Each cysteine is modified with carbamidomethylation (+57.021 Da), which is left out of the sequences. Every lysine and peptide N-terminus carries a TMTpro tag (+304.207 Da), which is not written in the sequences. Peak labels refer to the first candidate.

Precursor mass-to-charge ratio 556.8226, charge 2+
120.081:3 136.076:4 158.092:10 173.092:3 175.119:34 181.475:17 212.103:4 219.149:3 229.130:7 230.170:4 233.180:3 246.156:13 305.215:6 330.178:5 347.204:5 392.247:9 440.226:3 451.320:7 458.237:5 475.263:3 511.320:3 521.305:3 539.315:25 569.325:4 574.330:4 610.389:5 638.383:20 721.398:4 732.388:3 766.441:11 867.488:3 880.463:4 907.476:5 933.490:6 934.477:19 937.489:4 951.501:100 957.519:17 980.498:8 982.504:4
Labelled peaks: F immonium 120.081 | y1-17 158.092 | int. TA 173.092 | y1 175.119 | y2-17 229.130 | y2 246.156 | whole tag 305.215 | y3-17 330.178 | y3 347.204 | b1 392.247 | y4-17 458.237 | y4 475.263 | a2 511.320 | b2-18 521.305 | b2 539.315 | y5 574.330 | a3 610.389 | b3 638.383 | y6 721.398 | b4 766.441 | b5 867.488
Top candidate: SFVQTAR
Chance of being right: 0.99
PTMs: only the fixed ones; Calculated mass: 1111.6310 Da; Error: -0.4 ppm; Explained intensity: 45%; Order not shown by the fragments: none

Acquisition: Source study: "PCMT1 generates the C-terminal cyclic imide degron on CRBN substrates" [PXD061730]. Species in the dataset: Homo sapiens and Mus musculus. Sample details: run type: fraction series; material: hippocampus; tmt channels: wild type and Crbn knockout mice (4 each); fraction: 14. Proteolytic enzyme: trypsin. The peptide ions were fragmented by HCD; the mass spectrometer was Orbitrap Eclipse.